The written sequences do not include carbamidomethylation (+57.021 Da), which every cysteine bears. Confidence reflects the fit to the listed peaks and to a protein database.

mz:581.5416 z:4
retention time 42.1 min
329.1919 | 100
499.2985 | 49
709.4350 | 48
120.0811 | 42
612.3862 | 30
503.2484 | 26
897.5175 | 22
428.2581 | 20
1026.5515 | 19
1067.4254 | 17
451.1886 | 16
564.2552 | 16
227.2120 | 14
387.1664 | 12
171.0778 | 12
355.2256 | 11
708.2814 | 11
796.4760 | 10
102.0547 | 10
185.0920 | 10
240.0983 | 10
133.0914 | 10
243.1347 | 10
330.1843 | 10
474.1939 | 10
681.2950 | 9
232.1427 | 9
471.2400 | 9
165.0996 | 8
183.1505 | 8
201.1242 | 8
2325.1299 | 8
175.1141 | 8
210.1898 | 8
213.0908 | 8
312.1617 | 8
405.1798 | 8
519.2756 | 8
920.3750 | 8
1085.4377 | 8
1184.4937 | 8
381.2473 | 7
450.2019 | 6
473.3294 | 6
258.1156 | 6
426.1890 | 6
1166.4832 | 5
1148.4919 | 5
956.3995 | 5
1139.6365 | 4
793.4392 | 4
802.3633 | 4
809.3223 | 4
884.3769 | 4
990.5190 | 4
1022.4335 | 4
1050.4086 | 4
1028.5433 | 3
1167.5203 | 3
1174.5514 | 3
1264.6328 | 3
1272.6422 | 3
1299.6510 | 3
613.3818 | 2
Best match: EQFSTDFTEVIETSPLAVPGR - 99%
PTMs: none
Formula: C103H159N25O36
Precursor mass error: -0.3 ppm
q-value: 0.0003
Species: Cucumis melo
Neutral mass: 2322.137 Da
Peaks accounted for:
102.0547,a1
120.0811,immonium F
165.0996,y3++
185.0920,int. SP
232.1427,y2
240.0983,b2-H2O
243.1347,int. IE
312.1617,y3-NH3
329.1919,y3
355.2256,y7++
381.2473,int. PLAV
387.1664,b3-H2O
405.1798,b3
428.2581,y4
474.1939,b4-H2O
499.2985,y5
612.3862,y6
708.2814,b6
709.4350,y7
796.4760,y8
897.5175,y9
956.3995,b8
1026.5515,y10
1067.4254,b9-H2O
1085.4377,b9
1139.6365,y11
1166.4832,b10-H2O
1184.4937,b10

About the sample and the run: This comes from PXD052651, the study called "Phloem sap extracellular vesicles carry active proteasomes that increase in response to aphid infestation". Sampled organism(s): Cucumis melo var. momordica. Conditions of this sample: material: phloem sap extracellular vesicles. Digestion was done with trypsin. Measurements were performed with TripleTOF 5600 as the instrument.